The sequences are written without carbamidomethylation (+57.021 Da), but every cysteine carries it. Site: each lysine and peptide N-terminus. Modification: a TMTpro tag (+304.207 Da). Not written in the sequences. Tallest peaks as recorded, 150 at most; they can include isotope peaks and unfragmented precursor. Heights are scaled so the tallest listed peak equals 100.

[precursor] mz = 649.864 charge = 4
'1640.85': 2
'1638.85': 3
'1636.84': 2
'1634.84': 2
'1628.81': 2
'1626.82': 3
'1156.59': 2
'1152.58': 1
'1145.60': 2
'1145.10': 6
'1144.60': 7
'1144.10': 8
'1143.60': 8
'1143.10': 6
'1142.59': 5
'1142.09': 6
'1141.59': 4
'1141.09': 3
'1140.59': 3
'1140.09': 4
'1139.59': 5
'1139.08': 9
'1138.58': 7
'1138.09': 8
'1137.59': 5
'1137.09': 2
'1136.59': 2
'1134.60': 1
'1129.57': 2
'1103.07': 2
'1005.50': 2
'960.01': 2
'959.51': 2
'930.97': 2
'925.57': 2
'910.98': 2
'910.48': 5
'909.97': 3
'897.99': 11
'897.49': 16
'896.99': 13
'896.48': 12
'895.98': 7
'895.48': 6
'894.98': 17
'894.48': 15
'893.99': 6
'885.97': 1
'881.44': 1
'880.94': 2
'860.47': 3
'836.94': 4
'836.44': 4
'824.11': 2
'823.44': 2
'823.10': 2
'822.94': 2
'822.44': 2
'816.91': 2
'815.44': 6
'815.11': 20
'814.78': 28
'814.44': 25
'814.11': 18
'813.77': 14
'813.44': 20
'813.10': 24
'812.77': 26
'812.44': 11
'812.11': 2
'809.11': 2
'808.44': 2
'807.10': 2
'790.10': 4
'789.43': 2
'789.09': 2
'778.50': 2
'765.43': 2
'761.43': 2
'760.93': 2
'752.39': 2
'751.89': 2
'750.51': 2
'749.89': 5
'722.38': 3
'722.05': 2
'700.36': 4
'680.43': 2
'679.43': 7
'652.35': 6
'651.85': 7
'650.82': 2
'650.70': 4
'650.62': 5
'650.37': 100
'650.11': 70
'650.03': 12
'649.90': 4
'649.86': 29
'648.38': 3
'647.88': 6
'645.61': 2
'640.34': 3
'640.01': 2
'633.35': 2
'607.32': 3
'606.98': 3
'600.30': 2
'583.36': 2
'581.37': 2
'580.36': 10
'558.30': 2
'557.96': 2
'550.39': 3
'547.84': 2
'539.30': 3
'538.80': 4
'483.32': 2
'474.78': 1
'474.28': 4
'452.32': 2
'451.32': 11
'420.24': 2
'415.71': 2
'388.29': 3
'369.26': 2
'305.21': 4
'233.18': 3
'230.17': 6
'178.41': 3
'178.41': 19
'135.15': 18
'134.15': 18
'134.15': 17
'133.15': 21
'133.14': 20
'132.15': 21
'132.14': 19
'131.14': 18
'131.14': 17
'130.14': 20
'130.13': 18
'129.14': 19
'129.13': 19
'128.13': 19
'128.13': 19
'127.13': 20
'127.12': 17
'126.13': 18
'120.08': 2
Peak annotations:
451.32 y1 +K
580.36 y2 +E
679.43 y3 +V
778.50 y4 +V
925.57 y5 +F
538.80 y6++ +E[+21.9819]
651.85 y8++ +PE
751.89 y10++ +AE
880.94 y12++ +EE
369.26 b1++ +K
483.32 b3++ +VE
547.84 b4++ +E
583.36 b5++ +A
647.88 b6++ +E
760.93 b8++ +PE
836.44 b9++ +E[+21.9819]
909.97 b10++ +F
959.51 b11++ +V
645.61 parent-NH3++++
649.86 parent++++
120.08 imm(F)
305.21 intact tag
126.13 reporter
127.12 reporter
127.13 reporter
128.13 reporter
128.13 reporter
129.13 reporter
129.14 reporter
130.13 reporter
130.14 reporter
131.14 reporter
131.14 reporter
132.14 reporter
132.15 reporter
133.14 reporter
133.15 reporter
134.15 reporter
134.15 reporter
135.15 reporter
452.32 y1 isotope
539.30 y6++ isotope
581.37 y2 isotope
648.38 b6++ isotope
650.11 parent++++ isotope
650.37 parent++++ 2nd isotope
650.62 parent++++ 3rd isotope
652.35 y8++ isotope
680.43 y3 isotope
752.39 y10++ isotope
761.43 b8++ isotope
836.94 b9++ isotope
881.44 y12++ isotope
910.48 b10++ isotope
910.98 b10++ 2nd isotope
960.01 b11++ isotope
Assignment: KVEEAEPEEFVVEK, carrying a sodium ion in place of a proton (+21.982 Da) at an undetermined site
Estimated probability: 90%
Observed mass: 2595.427 Da

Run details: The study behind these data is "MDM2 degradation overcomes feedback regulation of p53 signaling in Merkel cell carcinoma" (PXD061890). Derived from Homo sapiens. The digestion used trypsin. Spectra were recorded on Orbitrap Fusion Lumos using HCD fragmentation.